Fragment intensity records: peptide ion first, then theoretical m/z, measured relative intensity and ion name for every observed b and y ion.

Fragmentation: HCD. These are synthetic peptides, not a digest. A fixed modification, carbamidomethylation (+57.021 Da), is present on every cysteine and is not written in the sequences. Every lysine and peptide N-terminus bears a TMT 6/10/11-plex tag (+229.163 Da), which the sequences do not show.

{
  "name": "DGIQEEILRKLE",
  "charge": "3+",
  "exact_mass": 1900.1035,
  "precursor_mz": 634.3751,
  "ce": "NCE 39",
  "ions": [[148.060, 5, "y1"], [261.145, 6, "y2"], [345.197, 66, "b1"], [402.219, 37, "b2"], [444.297, 6, "y5(2+)"], [500.839, 87, "y6(2+)"], [515.303, 86, "b3"], [565.361, 67, "y7(2+)"], [618.402, 58, "y3"], [629.882, 9, "y8(2+)"], [642.361, 19, "b9(2+)"], [643.361, 84, "b4"], [693.911, 18, "y9(2+)"], [750.453, 7, "y10(2+)"], [772.404, 72, "b5"], [778.964, 100, "y11(2+)"], [901.446, 90, "b6"], [1000.672, 4, "y6"], [1014.531, 26, "b7"], [1127.615, 4, "b8"], [1129.714, 5, "y7"], [1258.757, 4, "y8"]]
}

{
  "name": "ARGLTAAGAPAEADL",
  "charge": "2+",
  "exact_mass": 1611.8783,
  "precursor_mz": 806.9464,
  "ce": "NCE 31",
  "ions": [[132.102, 4, "y1"], [247.129, 10, "y2"], [318.166, 1, "y3"], [435.772, 3, "b7(2+)"], [447.209, 2, "y4"], [457.308, 2, "b2"], [464.282, 8, "b8(2+)"], [499.801, 40, "b9(2+)"], [548.327, 16, "b10(2+)"], [583.846, 34, "b11(2+)"], [615.298, 32, "y6"], [627.414, 3, "b4"], [648.367, 95, "b12(2+)"], [683.886, 39, "b13(2+)"], [686.336, 2, "y7"], [728.462, 2, "b5"], [741.399, 100, "b14(2+)"], [799.499, 4, "b6"], [870.536, 7, "b7"], [927.557, 9, "b8"], [998.594, 55, "b9"], [1166.684, 6, "b11"], [1295.727, 6, "b12"], [1366.764, 2, "b13"]]
}

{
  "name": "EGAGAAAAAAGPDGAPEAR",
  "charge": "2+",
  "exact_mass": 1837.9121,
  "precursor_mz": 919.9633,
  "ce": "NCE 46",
  "ions": [[175.119, 56, "y1"], [246.156, 66, "y2"], [359.213, 39, "b1"], [375.199, 2, "y3"], [416.234, 33, "b2"], [472.251, 19, "y4"], [487.271, 28, "b3"], [543.289, 9, "y5"], [544.293, 46, "b4"], [600.310, 100, "y6"], [615.330, 58, "b5"], [686.367, 57, "b6"], [715.337, 2, "y7"], [757.404, 44, "b7"], [812.390, 3, "y8"], [828.441, 29, "b8"], [869.411, 4, "y9"], [899.478, 15, "b9"], [940.448, 3, "y10"], [970.516, 5, "b10"], [1011.485, 2, "y11"], [1027.537, 3, "b11"], [1082.522, 3, "y12"], [1153.560, 2, "y13"], [1224.597, 2, "y14"], [1352.655, 1, "y16"], [1480.714, 2, "y18"]]
}

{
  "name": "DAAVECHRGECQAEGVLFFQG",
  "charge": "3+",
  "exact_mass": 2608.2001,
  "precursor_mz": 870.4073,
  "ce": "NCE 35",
  "ions": [[204.098, 11, "y2"], [345.197, 15, "b1"], [351.166, 7, "y3"], [416.234, 5, "b2"], [487.271, 9, "b3"], [584.790, 4, "b8(2+)"], [586.340, 7, "b4"], [613.301, 1, "b9(2+)"], [677.822, 9, "b10(2+)"], [715.382, 7, "b5"], [757.838, 6, "b11(2+)"], [799.375, 1, "y14(2+)"], [821.867, 20, "b12(2+)"], [857.385, 13, "b13(2+)"], [875.413, 2, "b6"], [921.907, 26, "b14(2+)"], [950.417, 100, "b15(2+)"], [999.952, 51, "b16(2+)"], [1012.472, 1, "b7"], [1056.494, 25, "b17(2+)"], [1130.028, 7, "b18(2+)"]]
}